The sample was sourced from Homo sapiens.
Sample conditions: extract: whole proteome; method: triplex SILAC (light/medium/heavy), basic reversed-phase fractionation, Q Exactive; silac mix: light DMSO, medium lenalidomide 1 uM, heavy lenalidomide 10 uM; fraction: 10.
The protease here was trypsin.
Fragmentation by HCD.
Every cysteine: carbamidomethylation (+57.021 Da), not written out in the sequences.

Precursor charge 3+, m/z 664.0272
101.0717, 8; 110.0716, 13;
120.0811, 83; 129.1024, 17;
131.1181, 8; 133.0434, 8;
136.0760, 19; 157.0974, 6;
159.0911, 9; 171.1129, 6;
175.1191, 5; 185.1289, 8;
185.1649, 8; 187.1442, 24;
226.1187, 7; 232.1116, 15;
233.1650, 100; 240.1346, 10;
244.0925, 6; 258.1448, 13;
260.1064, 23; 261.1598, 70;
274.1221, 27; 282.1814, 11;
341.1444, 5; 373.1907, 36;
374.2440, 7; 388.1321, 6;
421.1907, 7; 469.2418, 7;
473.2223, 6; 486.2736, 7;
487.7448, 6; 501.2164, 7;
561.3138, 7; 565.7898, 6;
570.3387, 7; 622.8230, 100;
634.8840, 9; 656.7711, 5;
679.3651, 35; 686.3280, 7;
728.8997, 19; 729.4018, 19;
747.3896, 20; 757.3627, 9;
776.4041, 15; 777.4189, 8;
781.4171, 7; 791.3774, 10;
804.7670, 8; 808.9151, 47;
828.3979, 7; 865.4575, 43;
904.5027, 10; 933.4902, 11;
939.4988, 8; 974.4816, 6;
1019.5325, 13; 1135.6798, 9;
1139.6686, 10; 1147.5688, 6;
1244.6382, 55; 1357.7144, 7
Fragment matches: 622.8230 (y10++), 233.1650 (a2+), 120.0811 (immonium F), 261.1598 (b2+), 1244.6382 (y10+), 808.9151 (y13++), 865.4575 (y14++), 373.1907 (internal LCV), 679.3651 (y11++), 274.1221 (internal LC), 260.1064 (internal CV), 729.4018 (y12++ iso1), 728.8997 (y12++), 776.4041 (y6+), 232.1116 (internal CV-CO), 1019.5325 (y8+), 904.5027 (y7+), 159.0911 (immonium W), 133.0434 (immonium C(cam)), 101.0717 (immonium Q), 226.1187 (internal PQ), 486.2736 (internal LCVL), 1357.7144 (y11+), 421.1907 (internal FLC), 374.2440 (b3+), 561.3138 (y4+), 469.2418 (internal PQDK), 244.0925 (internal QD), 175.1191 (y1+), 341.1444 (internal PQD)
Matches:
* LFLCVLPQDKSQWISR, 99%
PTMs: only the fixed ones
Elemental formula: C91H144N24O24S
Calculated monoisotopic mass: 1989.0506 Da
Stretches of unproven order: L1-F2, P7-Q8, S11-Q12, W13-S15